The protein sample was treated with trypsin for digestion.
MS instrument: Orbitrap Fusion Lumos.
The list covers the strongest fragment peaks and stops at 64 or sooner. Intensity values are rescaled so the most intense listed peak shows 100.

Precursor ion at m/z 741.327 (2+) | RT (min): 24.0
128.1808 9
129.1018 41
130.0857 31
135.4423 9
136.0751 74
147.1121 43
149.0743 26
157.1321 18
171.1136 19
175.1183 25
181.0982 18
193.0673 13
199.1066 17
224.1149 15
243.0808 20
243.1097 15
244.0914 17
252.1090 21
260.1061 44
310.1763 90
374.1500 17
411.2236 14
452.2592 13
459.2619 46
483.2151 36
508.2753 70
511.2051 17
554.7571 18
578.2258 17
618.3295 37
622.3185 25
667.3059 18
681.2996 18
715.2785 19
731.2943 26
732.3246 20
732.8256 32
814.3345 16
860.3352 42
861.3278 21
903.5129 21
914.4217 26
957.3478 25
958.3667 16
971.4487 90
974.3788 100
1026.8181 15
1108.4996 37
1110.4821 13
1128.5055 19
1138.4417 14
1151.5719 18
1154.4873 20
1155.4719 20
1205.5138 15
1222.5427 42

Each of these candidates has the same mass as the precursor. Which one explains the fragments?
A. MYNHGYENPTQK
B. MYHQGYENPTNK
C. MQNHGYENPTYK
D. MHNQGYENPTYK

C, which is MQNHGYENPTYK.

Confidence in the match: 0.99
Peak annotations:
- 974.3788: b8
- 310.1763: y2
- 971.4487: y8
- 136.0751: Y immonium
- 508.2753: y4
- 260.1061: b2
- 147.1121: y1
- 1222.5427: y10
- 860.3352: b7
- 129.1018: y1-18
- 1108.4996: y9
- 483.2151: a4
- 732.8256: parent-18(2+) isotope
- 130.0857: y1-17
- 914.4217: y7
- 731.2943: b6
- 957.3478: b8-17
- 622.3185: y5
- 252.1090: int(NH)
- 732.3246: parent-18(2+)
- 243.0808: b2-17
- 171.1136: int(PT-28)
- 554.7571: y9(2+)
- 181.0982: int(PT-18)
- 578.2258: b10-17(2+)
- 244.0914: int(EN)
- 374.1500: b3
- 511.2051: b4
- 199.1066: int(PT)
- 224.1149: int(NH-28)
- 1205.5138: y10-17
- 243.1097: int(QN)
- 411.2236: y3